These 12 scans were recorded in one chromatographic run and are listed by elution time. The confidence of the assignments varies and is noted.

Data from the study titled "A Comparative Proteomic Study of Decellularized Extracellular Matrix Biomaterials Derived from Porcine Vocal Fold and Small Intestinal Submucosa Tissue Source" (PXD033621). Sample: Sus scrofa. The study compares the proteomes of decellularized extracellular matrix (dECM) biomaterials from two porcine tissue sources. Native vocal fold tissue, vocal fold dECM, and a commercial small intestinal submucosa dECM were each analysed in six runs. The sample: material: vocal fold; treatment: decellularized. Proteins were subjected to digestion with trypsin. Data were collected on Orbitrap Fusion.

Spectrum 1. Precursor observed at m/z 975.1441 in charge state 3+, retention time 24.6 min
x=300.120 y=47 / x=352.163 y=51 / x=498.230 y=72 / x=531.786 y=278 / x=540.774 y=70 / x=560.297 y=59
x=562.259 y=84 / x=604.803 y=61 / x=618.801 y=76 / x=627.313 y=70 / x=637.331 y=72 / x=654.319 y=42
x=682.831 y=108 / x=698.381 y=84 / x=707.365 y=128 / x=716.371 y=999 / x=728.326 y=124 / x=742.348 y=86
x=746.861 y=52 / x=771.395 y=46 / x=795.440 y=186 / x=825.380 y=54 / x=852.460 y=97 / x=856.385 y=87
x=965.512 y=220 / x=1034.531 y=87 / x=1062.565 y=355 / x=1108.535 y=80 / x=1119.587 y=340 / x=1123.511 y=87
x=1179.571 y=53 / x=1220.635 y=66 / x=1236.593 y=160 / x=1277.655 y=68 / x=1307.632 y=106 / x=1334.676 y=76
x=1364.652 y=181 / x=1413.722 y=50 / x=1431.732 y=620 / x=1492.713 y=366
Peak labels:
ion	m/z
int P(ox)GE	300.120
y11^2	531.786
y12^2	560.297
b13^2	562.259
b14^2	618.801
b15^2	654.319
b16^2	682.831
y7	698.381
y16-H2O^2	707.365
y16^2	716.371
b8	742.348
b17^2	746.861
y17-H2O^2	771.395
y8	795.440
y9	852.460
b10	856.385
y10	965.512
y23^2	1034.531
y11	1062.565
y12	1119.587
b13	1123.511
y13	1220.635
b14	1236.593
y14	1277.655
b15	1307.632
y15	1334.676
b16	1364.652
y16-H2O	1413.722
y16	1431.732
b17	1492.713
Assignment: GAP(ox)GEKGEGGPP(ox)GIAGQPGGTGPP(ox)GPP(ox)GPQGVK (low)
Precursor neutral mass: 2922.410 Da

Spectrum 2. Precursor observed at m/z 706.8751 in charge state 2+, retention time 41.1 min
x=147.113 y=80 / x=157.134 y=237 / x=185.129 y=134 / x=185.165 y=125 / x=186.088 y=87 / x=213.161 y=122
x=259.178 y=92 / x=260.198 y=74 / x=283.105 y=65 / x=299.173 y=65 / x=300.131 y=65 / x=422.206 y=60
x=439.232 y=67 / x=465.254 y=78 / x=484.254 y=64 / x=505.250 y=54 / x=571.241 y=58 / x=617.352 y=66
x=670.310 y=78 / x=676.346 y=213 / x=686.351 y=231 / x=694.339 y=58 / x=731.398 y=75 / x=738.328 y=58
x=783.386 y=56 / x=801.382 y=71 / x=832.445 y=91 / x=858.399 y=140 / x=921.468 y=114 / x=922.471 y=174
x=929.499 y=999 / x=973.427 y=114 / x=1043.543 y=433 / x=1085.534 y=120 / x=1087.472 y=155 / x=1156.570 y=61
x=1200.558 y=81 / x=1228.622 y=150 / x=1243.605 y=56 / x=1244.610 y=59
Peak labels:
ion	m/z
a2	157.134
b2	185.129
int VL-CO	185.165
int GQ	186.088
int VL	213.161
int GQN	300.131
y8^2	465.254
b5	484.254
y5	617.352
y6	731.398
y7	832.445
y8	929.499
y9	1043.543
y11	1228.622
Assignment: ALGQNPTNTEVLR (moderate)
Precursor neutral mass: 1411.736 Da

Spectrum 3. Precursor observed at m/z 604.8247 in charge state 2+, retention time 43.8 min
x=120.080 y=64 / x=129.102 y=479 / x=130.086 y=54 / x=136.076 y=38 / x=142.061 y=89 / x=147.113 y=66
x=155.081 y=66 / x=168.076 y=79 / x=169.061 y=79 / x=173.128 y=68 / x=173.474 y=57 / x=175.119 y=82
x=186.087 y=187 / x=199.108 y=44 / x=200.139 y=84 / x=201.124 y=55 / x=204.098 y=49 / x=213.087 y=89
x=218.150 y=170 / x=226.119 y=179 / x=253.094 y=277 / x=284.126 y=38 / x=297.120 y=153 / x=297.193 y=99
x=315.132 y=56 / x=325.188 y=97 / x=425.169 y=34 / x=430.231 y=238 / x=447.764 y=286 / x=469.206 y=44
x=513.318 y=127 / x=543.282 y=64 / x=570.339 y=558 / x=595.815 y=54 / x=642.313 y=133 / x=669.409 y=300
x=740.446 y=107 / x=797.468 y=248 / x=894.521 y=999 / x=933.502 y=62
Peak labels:
ion	m/z
int PG	155.081
b2-H2O	169.061
y1	175.119
int GQ	186.087
int QP	226.119
b3-H2O	297.120
b3	315.132
int PGAV	325.188
y10^2	447.764
b5	469.206
y5	513.318
y6	570.339
y7	669.409
y8	740.446
y9	797.468
y10	894.521
Assignment: (fo)-TGQPGAVGPAGIR (moderate); alternatively T(fo)GQPGAVGPAGIR (very low)
Taxon: Sus scrofa; Precursor neutral mass: 1207.635 Da

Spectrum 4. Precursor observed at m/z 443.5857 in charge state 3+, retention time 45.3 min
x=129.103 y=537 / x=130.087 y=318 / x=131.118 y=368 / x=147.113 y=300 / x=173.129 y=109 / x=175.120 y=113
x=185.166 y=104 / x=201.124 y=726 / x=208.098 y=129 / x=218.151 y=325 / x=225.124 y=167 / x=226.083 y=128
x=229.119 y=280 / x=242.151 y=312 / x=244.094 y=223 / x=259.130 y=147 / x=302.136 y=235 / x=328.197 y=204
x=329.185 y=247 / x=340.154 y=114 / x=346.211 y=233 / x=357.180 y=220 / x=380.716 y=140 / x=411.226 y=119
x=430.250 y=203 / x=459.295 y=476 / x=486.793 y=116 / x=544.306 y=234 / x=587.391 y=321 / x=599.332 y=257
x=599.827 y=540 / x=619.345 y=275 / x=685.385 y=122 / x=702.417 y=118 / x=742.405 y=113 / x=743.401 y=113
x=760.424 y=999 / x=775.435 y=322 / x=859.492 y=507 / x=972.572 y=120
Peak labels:
ion	m/z
y1-H2O	129.103
y1-NH3	130.087
y1	147.113
y2-NH3	201.124
y2	218.151
b2-NH3	225.124
int DL	229.119
b2	242.151
int QD	244.094
int DK(cm)	302.136
y3-H2O	328.197
a3	329.185
b3-NH3	340.154
y3	346.211
b3	357.180
y6^2	380.716
y7^2	430.250
y4	459.295
y8^2	486.793
y9^2	544.306
y10-H2O^2	599.332
y10-NH3^2	599.827
y6-NH3	743.401
y6	760.424
y7	859.492
y8	972.572
Assignment: LQDLVDK(cm)LQAK (low)
Precursor neutral mass: 1327.735 Da

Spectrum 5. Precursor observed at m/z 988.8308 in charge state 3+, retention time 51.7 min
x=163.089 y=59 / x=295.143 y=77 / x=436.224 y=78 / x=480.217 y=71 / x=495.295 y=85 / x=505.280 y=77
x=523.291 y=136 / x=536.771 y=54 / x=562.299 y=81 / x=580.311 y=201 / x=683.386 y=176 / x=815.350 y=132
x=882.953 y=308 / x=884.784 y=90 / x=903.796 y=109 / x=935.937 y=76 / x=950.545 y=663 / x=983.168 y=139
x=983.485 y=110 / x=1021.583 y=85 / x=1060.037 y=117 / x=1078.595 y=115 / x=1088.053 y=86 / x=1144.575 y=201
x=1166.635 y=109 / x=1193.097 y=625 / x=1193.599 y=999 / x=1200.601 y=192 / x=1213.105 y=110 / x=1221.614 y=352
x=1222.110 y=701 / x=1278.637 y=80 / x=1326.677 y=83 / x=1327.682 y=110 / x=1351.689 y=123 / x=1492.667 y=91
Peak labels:
ion	m/z
b4-H2O	295.143
int PP(ox)GPA	436.224
a6	495.295
b6-H2O	505.280
b6	523.291
b7-H2O	562.299
b7	580.311
y7	683.386
y19^2	882.953
y30^3	903.796
y10	950.545
precursor-NH3^3	983.168
y11	1021.583
y12	1078.595
y24^2	1088.053
y25^2	1144.575
y26^2	1193.097
y26^2 iso1	1193.599
b14	1200.601
y27-NH3^2	1213.105
y27^2	1221.614
y27^2 iso1	1222.110
y29^2	1326.677
y15	1351.689
Assignment: GPTGPIGPP(ox)GPAGQP(ox)GDKGESGAPGLP(ox)GIAGPR (very low)
Precursor neutral mass: 2963.471 Da

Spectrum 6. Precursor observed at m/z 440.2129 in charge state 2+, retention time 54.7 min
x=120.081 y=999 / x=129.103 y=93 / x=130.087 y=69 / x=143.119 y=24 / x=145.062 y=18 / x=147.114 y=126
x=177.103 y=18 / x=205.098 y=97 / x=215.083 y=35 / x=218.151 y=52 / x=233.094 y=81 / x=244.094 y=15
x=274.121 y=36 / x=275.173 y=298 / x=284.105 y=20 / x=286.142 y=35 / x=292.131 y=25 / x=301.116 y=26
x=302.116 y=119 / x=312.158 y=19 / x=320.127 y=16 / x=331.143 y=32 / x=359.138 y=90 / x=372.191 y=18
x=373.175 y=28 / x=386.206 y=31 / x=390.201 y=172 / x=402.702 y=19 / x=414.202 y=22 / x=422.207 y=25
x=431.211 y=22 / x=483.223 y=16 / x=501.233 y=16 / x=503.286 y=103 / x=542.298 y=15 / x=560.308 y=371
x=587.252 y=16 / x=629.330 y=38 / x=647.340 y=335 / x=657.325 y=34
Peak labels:
ion	m/z
F immonium	120.081
y1-H2O	129.103
y1-NH3	130.087
int SG	145.062
y1	147.114
a2	205.098
b2-H2O	215.083
y2	218.151
b2	233.094
int DGA	244.094
y3	275.173
int GLD	286.142
a3	292.131
b3-H2O	302.116
b3	320.127
b4-H2O	359.138
y4-H2O	372.191
y4-NH3	373.175
y4	390.201
precursor-H2O^2	431.211
y5	503.286
y6-H2O	542.298
y6	560.308
b6-H2O	587.252
y7-H2O	629.330
y7	647.340
Assignment: (fo)-GFSGLDGAK (high)
Monoisotopic mass: 878.4134 Da; Explained intensity: 91%; Precursor neutral mass: 878.411 Da; Order not fixed by the main ion series: G1-F2

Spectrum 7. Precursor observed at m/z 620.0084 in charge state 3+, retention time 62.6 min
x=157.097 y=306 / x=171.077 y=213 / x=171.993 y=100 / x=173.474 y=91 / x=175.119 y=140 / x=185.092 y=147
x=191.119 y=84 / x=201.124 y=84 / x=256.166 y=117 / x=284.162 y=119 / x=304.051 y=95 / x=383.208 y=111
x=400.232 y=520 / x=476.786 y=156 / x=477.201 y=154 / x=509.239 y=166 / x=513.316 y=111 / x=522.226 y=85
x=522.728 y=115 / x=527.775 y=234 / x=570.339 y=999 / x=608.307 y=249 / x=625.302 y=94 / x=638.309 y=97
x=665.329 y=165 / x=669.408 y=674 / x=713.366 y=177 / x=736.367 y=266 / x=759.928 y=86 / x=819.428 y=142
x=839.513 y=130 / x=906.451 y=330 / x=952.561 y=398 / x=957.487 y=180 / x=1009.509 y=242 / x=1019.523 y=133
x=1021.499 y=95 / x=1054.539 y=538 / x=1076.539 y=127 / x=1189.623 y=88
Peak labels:
ion	m/z
int VG	157.097
int P(ox)G	171.077
y1	175.119
int AP(ox)	185.092
a3	256.166
b3	284.162
y3-NH3	383.208
y3	400.232
y9^2	476.786
int P(ox)GPP(ox)GA	509.239
y4	513.316
y5	570.339
b7	608.307
y6	669.408
y8	839.513
y9	952.561
b12	1019.523
b13	1076.539
b14	1189.623
Assignment: GLP(ox)GPP(ox)GAVGAP(ox)GIVGIPQR (moderate)
Precursor neutral mass: 1857.003 Da

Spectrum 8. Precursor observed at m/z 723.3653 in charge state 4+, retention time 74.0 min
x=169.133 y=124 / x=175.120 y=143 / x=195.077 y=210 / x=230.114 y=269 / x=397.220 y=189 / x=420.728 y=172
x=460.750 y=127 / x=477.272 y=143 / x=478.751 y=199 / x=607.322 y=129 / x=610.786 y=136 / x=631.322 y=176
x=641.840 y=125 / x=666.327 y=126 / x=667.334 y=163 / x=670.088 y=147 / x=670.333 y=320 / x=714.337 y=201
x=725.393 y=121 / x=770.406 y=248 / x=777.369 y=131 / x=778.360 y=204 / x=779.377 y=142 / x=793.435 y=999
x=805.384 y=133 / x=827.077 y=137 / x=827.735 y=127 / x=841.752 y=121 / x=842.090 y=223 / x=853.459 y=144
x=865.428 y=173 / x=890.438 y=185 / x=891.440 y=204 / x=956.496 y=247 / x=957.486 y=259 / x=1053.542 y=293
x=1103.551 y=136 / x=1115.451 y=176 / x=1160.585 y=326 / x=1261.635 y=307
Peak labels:
ion	m/z
y1	175.120
b2	230.114
y7^2	397.220
y8^2	478.751
y11^2	631.322
y7	793.435
y8	956.496
y10	1160.585
y11	1261.635
Assignment: TQPLQHHN(deam)LLVC(cm)SVTGFYPGHVEVR (low); alternatively TQPLQHHNLLVC(cm)SVTGFYPGHVEVR via the M+1 peak (very low); alternatively TQPLQ(deam)HHNLLVC(cm)SVTGFYPGHVEVR (very low)
Precursor neutral mass: 2889.432 Da

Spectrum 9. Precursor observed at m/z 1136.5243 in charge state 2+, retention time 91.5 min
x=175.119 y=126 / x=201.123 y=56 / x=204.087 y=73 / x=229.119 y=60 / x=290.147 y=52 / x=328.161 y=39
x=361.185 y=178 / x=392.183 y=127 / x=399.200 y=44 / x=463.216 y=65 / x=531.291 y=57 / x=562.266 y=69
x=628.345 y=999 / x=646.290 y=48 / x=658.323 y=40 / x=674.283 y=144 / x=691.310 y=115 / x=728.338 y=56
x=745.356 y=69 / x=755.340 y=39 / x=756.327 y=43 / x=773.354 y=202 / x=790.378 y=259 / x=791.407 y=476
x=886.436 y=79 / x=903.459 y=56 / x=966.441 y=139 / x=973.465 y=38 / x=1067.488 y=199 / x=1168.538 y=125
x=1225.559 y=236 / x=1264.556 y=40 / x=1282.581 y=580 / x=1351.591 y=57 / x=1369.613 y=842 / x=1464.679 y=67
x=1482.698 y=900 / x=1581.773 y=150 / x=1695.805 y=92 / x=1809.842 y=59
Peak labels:
ion	m/z
y1	175.119
a2	201.123
b2	229.119
y2	290.147
int NNV	328.161
y3	361.185
b3	392.183
int ANNV	399.200
b4	463.216
y5	531.291
y6	628.345
b6-NH3	674.283
b6	691.310
b7-NH3	773.354
b7	790.378
y7	791.407
b8-NH3	886.436
b8	903.459
b9-NH3	973.465
y9	1067.488
y10	1168.538
y11	1225.559
y12-H2O	1264.556
y12	1282.581
y13-H2O	1351.591
y13	1369.613
y14-H2O	1464.679
y14	1482.698
y15	1581.773
y16	1695.805
y17	1809.842
Assignment: DLYANNVLSGGTT(fo)M(ox)YPGIADR (high)
Monoisotopic mass: 2271.0478 Da; Explained intensity: 92%; Precursor neutral mass: 2271.034 Da; Order not fixed by the main ion series: D1-L2, T13-M14, G17-I18

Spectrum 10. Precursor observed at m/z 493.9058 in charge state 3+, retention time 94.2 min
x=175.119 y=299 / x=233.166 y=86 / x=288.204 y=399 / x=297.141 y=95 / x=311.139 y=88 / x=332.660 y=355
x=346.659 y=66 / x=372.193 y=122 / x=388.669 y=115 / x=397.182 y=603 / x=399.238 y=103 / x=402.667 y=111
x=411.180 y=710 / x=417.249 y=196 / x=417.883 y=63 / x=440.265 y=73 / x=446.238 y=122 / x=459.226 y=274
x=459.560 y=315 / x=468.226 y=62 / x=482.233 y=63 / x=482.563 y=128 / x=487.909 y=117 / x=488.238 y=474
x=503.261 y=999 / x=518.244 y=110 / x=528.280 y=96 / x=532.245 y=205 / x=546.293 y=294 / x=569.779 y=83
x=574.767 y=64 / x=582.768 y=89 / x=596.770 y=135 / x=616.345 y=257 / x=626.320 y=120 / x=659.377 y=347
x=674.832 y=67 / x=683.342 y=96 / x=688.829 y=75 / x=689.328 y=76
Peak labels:
ion	m/z
y1	175.119
y2	288.204
y3-H2O	399.238
y3	417.249
y10^3	417.883
precursor-H2O^3	487.909
precursor-NH3^3	488.238
y4-H2O	528.280
y4	546.293
y9^2	569.779
y10^2	626.320
y5	659.377
y11-NH3^2	674.832
y11^2	683.342
Assignment: NNLLQAELEELR, carrying a calcium ion in place of two protons (+37.947 Da) at an undetermined site (high)
Precursor neutral mass: 1478.696 Da

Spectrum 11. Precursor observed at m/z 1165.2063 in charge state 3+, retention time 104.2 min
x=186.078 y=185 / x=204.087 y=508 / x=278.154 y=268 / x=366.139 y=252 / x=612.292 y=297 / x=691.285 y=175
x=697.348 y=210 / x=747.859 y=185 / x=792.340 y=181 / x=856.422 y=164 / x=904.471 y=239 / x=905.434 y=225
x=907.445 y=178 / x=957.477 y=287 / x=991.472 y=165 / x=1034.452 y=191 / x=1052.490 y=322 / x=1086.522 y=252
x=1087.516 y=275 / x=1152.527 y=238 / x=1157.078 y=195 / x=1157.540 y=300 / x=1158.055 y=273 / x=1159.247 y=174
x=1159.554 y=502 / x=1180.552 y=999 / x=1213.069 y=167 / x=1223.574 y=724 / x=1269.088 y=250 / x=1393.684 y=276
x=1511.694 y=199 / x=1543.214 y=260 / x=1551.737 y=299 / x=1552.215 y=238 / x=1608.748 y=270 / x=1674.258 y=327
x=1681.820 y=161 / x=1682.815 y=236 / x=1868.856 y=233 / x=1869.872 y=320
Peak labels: none made
Assignment: none found
Precursor neutral mass: 3492.597 Da

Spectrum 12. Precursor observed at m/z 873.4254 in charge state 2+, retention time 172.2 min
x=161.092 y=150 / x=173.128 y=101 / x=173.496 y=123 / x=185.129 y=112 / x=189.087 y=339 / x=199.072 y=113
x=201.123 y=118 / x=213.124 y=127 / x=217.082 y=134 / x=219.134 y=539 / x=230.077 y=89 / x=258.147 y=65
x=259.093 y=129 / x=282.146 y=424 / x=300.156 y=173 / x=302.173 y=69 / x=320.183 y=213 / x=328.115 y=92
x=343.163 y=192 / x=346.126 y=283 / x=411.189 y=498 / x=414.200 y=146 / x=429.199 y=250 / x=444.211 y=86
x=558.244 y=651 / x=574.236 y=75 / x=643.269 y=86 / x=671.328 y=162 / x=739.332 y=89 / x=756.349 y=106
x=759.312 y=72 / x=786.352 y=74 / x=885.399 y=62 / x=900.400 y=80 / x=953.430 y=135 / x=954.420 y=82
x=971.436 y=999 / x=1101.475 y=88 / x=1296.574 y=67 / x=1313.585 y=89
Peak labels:
ion	m/z
int TS-CO	161.092
a2	185.129
int TS	189.087
int SE-H2O	199.072
y2-H2O	201.123
b2	213.124
int SE	217.082
y2	219.134
int DN	230.077
int EE	259.093
b3-H2O	282.146
b3	300.156
y3-H2O	302.173
y3	320.183
int SEE-H2O	328.115
int LDN	343.163
int SEE	346.126
b4-H2O	411.189
int LDNA	414.200
b4	429.199
int NDIT	444.211
b5	558.244
b6	671.328
b7	786.352
b8	900.400
b9-H2O	953.430
b9	971.436
b12-NH3	1296.574
b12	1313.585
Assignment: (fo)-AISEELDNALNDITSL (high)
Monoisotopic mass: 1744.8367 Da; Explained intensity: 87%; Taxon: Sus scrofa; Precursor neutral mass: 1744.836 Da; Order not fixed by the main ion series: A1-I2, L10-D12, S15-L16